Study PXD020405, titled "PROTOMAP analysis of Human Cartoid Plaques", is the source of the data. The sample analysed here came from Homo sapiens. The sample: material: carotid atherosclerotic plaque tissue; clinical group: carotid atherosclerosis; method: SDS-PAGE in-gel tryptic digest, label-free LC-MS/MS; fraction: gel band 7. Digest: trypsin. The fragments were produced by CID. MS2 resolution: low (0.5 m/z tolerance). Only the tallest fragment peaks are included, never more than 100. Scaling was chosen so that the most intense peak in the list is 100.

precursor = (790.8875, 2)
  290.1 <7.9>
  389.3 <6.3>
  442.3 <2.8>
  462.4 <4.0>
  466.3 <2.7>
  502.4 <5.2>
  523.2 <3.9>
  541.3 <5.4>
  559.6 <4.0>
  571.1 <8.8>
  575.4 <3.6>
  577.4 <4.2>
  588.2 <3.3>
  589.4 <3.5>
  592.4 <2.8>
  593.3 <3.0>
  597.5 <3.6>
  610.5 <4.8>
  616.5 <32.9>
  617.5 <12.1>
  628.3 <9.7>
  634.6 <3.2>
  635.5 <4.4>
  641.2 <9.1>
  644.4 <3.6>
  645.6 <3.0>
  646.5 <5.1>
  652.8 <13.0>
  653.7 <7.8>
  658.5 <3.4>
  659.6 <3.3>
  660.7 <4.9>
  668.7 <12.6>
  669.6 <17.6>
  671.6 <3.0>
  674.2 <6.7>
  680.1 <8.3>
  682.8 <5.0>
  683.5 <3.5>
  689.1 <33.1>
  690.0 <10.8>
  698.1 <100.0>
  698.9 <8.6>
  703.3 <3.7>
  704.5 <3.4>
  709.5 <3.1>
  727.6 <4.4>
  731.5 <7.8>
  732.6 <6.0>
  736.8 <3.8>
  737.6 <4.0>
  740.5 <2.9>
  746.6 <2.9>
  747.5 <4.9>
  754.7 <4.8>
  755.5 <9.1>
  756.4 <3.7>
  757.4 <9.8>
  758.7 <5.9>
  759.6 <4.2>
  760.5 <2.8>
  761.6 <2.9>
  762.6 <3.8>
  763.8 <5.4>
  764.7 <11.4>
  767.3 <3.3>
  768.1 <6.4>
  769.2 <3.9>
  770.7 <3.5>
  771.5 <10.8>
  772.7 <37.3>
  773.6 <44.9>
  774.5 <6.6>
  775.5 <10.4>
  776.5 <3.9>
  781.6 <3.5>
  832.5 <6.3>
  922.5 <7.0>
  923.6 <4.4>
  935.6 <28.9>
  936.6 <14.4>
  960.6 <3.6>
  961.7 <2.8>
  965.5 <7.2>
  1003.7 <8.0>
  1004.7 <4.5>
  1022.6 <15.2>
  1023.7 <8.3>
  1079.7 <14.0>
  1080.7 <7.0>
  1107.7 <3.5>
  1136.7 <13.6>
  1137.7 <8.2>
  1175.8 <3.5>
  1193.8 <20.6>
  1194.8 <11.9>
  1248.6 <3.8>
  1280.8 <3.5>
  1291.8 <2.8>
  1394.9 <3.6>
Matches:
- SVGGSGGGSFGDNLVTR[Methyl]	highly likely
Monoisotopic mass: 1579.7590 Da | Matched intensity: 49% | Backbone bonds with an ion: 13 of 16 | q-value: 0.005 | Protein match: Prelamin-A/C (LMNA, P02545) | Position in protein: 628-644 | Species: Homo sapiens | Measured neutral mass: 1579.760 Da | Order not shown by the fragments: F10-G11, N13-L14, T16-R17
Interpreted peaks: y3 +VTR[Methyl] 389.3; y5 +NL 616.5; y6 +D 731.5; y8 +FG 935.6; y9 +S 1022.6; y10 +G 1079.7; y11 +G 1136.7; y12 +G 1193.8; y13 +S 1280.8; y13^2 641.2; y14^2 +G 669.6; y15^2 +G 698.1; y16^2 +V 747.5; b9 646.5; b12 +FGD 965.5; b15 +NLV 1291.8; y7-NH3 771.5; y15-H2O^2 689.1; b8-H2O 541.3; b10-H2O 775.5; b11-H2O 832.5; y5 13C 617.5; b10-H2O 13C 776.5; y8 13C 936.6; y9 13C 1023.7; y10 13C 1080.7; y11 13C 1137.7; y12 13C 1194.8